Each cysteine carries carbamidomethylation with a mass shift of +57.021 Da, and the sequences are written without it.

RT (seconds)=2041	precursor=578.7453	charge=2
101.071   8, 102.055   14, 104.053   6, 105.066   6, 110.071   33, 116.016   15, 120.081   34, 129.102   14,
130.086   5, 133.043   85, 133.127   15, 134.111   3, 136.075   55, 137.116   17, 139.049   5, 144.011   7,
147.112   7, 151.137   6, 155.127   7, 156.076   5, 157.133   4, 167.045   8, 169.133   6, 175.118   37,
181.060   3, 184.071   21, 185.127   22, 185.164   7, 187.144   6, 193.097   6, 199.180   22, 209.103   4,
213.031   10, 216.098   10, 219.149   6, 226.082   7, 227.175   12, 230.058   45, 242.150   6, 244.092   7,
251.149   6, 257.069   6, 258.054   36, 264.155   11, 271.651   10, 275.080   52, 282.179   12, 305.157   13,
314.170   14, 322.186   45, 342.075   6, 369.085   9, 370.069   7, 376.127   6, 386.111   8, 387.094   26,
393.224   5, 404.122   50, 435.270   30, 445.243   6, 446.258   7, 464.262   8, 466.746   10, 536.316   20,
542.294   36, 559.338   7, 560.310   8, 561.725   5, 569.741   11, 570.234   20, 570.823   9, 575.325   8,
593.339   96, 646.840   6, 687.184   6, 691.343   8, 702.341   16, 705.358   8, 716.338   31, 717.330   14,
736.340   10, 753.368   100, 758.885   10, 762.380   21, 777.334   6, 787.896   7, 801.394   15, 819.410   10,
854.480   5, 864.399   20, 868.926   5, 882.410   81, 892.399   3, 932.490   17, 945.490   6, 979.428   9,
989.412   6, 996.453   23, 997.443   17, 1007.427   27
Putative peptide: CNECGTIFR
Conf.: confident, 99%
Mods: only the fixed ones
Molecular formula: C46H73N15O16S2
Precursor mass error: -3.5 ppm
Backbone bonds with an ion: 8 of 8
From protein: Zinc finger protein 260 (ZNF260, Q3ZCT1)
Location: 278-286
Species: Homo sapiens
Annotated peaks: 175.118: y1; 322.186: y2; 435.270: y3; 536.316: y4; 593.339: y5; 753.368: y6; 882.410: y7; 996.453: y8; 275.080: b2; 404.122: b3; 305.157: y2-NH3; 575.325: y5-H2O; 736.340: y6-NH3; 864.399: y7-H2O; 979.428: y8-NH3; 257.069: b2-H2O; 258.054: b2-NH3; 386.111: b3-H2O; 387.094: b3-NH3; 133.043: a1; 376.127: a3; 569.741: precursor-H2O²⁺; 570.234: precursor-NH3²⁺; 216.098: int(NE-CO); 226.082: int(NE-H2O); 244.092: int(NE); 102.055: immonium E; 120.081: immonium F

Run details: The material is from Homo sapiens. Sample details: extract: whole proteome; method: triplex SILAC (light/medium/heavy), basic reversed-phase fractionation, Q Exactive; silac mix: light lenalidomide 1 uM, medium lenalidomide 10 uM, heavy DMSO; fraction: 16. The digesting enzyme was trypsin. Fragmented using HCD.